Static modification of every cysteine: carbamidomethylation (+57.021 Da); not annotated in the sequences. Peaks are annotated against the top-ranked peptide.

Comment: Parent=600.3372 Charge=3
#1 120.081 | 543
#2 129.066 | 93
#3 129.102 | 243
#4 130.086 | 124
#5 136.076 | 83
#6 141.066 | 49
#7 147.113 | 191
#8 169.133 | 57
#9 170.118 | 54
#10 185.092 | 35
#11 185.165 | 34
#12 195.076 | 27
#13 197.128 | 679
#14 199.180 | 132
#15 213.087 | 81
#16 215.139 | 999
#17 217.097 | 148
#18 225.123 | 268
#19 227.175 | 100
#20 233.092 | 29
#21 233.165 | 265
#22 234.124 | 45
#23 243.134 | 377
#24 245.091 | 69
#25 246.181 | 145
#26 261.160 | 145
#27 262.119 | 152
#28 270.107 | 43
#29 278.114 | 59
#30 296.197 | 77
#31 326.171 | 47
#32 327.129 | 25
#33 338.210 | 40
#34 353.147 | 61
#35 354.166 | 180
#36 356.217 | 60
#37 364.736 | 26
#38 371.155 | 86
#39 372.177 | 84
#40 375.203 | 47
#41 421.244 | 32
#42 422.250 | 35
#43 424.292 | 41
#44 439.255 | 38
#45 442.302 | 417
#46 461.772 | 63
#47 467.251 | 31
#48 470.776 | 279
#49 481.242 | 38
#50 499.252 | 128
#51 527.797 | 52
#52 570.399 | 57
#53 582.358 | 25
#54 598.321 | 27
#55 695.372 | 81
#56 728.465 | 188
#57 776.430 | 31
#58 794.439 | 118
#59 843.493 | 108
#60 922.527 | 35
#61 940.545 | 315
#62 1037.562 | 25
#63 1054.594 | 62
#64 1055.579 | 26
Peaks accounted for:
ion	m/z
y1	147.113
y2	246.181
y4	442.302
y5	570.399
y7	728.465
y7^2+	364.736
y8	843.493
y8^2+	422.250
y9	940.545
y9^2+	470.776
y10	1054.594
y10^2+	527.797
b2	243.134
b3	372.177
y1-18	129.102
y1-17	130.086
y4-18	424.292
y9-18	922.527
y9-18^2+	461.772
y10-17	1037.562
b2-18	225.123
b3-18	354.166
b4-18	467.251
a2	215.139
int(PV-28)	169.133
int(PD-28)	185.092
int(PV)	197.128
int(IL-28)	199.180
int(PD)	213.087
int(IL)	227.175
int(LF-28)	233.165
int(FN-28)	234.124
int(LF)	261.160
int(FN)	262.119
int(PDG)	270.107
int(PVV)	296.197
int(NPD)	327.129
int(LEI-18)	338.210
int(LEI)	356.217
int(PDGT)	371.155
int(LFN)	375.203
int(PDGTK)	499.252
imm F	120.081
Peptide call: ELEILFNPDGTKPVVK (confidence 99%)
Mods: none
Molecular formula: C83H135N19O25
Share of listed intensity explained: 86%
Taxon: Treponema denticola
Neutral mass: 1797.990 Da

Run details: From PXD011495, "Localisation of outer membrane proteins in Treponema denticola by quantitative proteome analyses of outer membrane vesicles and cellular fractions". Taxonomy: Treponema denticola ATCC 35405. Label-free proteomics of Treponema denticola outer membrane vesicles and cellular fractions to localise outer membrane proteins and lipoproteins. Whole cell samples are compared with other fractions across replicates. Sample conditions: strain: ATCC 35405. The protease used was trypsin. Instrument for these spectra: Q Exactive.